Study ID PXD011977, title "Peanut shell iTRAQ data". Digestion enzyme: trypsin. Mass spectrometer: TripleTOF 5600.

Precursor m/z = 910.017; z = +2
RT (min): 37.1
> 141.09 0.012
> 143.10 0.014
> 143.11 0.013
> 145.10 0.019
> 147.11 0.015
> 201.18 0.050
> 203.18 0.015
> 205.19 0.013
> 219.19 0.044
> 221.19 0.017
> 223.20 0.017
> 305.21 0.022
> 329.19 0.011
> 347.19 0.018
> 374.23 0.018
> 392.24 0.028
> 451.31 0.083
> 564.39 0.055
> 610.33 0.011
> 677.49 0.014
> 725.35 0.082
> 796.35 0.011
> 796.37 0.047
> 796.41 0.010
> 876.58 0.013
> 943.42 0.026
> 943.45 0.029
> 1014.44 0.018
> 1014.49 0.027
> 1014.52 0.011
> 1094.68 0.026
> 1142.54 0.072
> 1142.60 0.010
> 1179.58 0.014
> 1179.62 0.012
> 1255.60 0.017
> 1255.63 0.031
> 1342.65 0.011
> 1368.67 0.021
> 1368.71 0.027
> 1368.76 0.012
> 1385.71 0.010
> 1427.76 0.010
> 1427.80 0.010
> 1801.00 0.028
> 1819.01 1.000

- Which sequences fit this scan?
  [iTRAQ8plex]-SSMDAFAQILK[iTRAQ8plex] (0.99)

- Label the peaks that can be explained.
  y1 451.31
y2 564.39
y3 677.49
y5 876.58
y7 1094.68
y10 1427.80
b1 392.24
b3 610.33
b4 725.35
b5 796.37
b6 943.45
b7 1014.49
b8 1142.54
b9 1255.63
b10 1368.71
p 1819.01

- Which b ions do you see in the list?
  b1, b3, b4, b5, b6, b7, b8, b9 and b10.

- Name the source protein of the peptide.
  ADP,ATP carrier protein (Ahy_A08g040348, A0A445BYZ0), residues 639 to 649; number of other genes with the same peptide: 1.

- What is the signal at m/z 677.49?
  m/z 677.49 is labelled y3, which refers to the last 3 residues (ILK), charge 1+.